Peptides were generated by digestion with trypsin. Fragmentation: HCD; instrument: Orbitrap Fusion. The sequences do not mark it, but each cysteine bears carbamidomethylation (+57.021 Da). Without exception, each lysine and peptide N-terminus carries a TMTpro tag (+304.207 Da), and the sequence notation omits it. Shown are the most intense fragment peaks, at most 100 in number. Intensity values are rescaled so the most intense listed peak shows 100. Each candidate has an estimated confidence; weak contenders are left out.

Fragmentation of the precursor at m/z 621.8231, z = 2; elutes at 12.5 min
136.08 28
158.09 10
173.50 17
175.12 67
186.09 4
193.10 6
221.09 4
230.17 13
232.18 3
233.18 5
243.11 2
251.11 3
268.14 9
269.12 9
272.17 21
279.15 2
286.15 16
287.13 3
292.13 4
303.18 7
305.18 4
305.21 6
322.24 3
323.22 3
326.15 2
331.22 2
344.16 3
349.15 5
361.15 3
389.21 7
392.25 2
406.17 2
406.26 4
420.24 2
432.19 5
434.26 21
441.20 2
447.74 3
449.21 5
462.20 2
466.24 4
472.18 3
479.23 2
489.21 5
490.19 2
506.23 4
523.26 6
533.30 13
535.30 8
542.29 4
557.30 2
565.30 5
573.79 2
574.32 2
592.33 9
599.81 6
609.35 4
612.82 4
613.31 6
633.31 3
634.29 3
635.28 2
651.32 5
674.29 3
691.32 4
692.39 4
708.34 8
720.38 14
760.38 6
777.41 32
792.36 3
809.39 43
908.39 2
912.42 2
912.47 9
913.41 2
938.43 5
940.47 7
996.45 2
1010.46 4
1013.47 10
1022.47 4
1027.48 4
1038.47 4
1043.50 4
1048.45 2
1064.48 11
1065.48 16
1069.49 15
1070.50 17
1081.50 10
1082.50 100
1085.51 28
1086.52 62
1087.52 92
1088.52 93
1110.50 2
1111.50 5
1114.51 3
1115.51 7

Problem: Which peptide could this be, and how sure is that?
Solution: ETGQGYQR - confident, 99%

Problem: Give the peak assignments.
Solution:
- 175.12: y1
- 303.18: y2
- 466.24: y3
- 523.26: y4
- 651.32: y5
- 708.34: y6
- 809.39: y7
- 434.26: b1
- 535.30: b2
- 592.33: b3
- 720.38: b4
- 777.41: b5
- 940.47: b6
- 158.09: y1-NH3
- 286.15: y2-NH3
- 449.21: y3-NH3
- 506.23: y4-NH3
- 634.29: y5-NH3
- 691.32: y6-NH3
- 792.36: y7-NH3
- 574.32: b3-H2O
- 760.38: b5-NH3
- 406.26: a1
- 692.39: a4
- 912.47: a6
- 612.82: precursor-H2O++
- 613.31: precursor-NH3++
- 243.11: int(GQG)
- 269.12: int(TGQ-H2O)
- 287.13: int(TGQ)
- 344.16: int(TGQG)
- 349.15: int(QGY)
- 406.17: int(GQGY)
- 136.08: Imm-Y
- 305.21: whole tag